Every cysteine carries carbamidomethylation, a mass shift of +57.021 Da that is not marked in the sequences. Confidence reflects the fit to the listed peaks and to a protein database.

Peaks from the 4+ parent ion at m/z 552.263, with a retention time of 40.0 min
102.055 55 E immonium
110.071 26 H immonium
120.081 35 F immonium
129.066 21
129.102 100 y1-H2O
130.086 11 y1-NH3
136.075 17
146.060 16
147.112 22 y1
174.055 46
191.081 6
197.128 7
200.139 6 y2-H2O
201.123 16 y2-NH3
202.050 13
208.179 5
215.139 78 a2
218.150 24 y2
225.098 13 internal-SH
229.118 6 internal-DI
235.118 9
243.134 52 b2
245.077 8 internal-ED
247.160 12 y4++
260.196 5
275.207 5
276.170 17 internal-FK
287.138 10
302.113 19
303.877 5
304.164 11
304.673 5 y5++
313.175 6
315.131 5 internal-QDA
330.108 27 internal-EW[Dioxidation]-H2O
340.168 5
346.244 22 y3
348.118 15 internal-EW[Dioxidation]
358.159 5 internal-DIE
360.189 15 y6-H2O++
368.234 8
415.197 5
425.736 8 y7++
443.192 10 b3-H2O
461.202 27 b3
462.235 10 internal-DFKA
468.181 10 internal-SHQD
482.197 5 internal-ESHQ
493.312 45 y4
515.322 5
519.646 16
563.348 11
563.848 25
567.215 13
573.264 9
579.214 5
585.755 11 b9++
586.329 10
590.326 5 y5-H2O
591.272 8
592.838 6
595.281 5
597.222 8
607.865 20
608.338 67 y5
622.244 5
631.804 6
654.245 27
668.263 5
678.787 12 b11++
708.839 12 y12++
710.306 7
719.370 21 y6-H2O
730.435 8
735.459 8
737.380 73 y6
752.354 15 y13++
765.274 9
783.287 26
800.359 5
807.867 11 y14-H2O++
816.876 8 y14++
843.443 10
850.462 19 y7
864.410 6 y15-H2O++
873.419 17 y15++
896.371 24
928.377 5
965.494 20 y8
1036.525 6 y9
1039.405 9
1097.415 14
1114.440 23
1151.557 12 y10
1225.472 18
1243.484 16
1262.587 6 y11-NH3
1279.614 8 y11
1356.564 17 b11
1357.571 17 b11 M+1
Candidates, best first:
- IEW[Dioxidation]LESHQDADIEDFKAK (confidence 90%)
Mods: dioxidation on W3 | Intensity explained: 64% | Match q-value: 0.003 | Protein: Endoplasmic reticulum chaperone BiP (HSPA5, P11021) | Taxon: Homo sapiens

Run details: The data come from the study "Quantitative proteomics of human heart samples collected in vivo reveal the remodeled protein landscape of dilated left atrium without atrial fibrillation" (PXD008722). The sample is from Homo sapiens. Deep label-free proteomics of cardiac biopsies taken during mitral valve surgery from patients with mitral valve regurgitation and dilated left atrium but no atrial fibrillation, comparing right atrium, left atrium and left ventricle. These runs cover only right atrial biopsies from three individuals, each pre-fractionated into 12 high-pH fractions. Conditions of this sample: material: right atrium biopsy; clinical group: mitral valve regurgitation; fraction: 3. The protease used was trypsin. Data were collected with HCD fragmentation on Q Exactive.